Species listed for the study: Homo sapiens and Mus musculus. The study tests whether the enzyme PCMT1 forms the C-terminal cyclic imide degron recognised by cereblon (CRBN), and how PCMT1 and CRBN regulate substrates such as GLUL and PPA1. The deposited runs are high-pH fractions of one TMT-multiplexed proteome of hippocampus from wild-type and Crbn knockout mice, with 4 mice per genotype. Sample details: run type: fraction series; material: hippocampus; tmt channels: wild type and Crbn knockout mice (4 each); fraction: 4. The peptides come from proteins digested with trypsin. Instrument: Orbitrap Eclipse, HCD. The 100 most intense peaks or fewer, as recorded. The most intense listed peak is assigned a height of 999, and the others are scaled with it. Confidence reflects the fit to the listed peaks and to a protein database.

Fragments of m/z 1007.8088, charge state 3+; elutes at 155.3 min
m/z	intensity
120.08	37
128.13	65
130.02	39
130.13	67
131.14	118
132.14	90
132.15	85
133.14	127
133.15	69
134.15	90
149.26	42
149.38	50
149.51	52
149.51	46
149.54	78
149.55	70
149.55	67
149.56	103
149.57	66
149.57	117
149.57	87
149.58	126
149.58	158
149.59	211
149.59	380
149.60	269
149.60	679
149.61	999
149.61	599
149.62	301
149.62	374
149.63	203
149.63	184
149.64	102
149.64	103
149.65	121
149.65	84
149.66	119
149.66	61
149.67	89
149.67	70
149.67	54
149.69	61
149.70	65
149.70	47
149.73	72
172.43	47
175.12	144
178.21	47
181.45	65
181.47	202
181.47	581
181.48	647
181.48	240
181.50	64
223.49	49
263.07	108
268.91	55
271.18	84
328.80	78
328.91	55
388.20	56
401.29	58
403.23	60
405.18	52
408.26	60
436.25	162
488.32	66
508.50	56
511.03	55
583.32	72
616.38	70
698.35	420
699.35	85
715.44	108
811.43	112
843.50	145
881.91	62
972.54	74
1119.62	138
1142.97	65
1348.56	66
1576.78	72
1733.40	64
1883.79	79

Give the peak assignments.
mz,ion
175.12,y1 +R
401.29,y3 +II
488.32,y4 +S
616.38,y5 +Q
715.44,y6 +V
843.50,y7 +Q
972.54,y8 +E
1119.62,y9 +F
436.25,b1 +[TMTpro]-M
583.32,b2 +F
698.35,b3 +D
811.43,b4 +L
271.18,y2-NH3
408.26,a1
120.08,imm. F
128.13,reporter
130.13,reporter
131.14,reporter
132.14,reporter
132.15,reporter
133.14,reporter
133.15,reporter
134.15,reporter
699.35,b3 isotope

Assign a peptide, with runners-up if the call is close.
#1 [TMTpro]-MFDLNGDGEVDM[Oxidation]EEFEQVQSIIR	confident

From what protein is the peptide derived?
Calcium uptake protein 1, mitochondrial (MICU1, Q9BPX6, Homo sapiens), residues 229 to 251; number of other genes with the same peptide: 1.

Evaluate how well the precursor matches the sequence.
Taking 1007.8095 as the calculated m/z, the error equals -0.7 ppm.

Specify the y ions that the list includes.
y1, y3, y4, y5, y6, y7, y8 and y9.

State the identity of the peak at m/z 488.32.
The signal at m/z 488.32 is annotated y4: the last 4 residues (SIIR), charge 1+.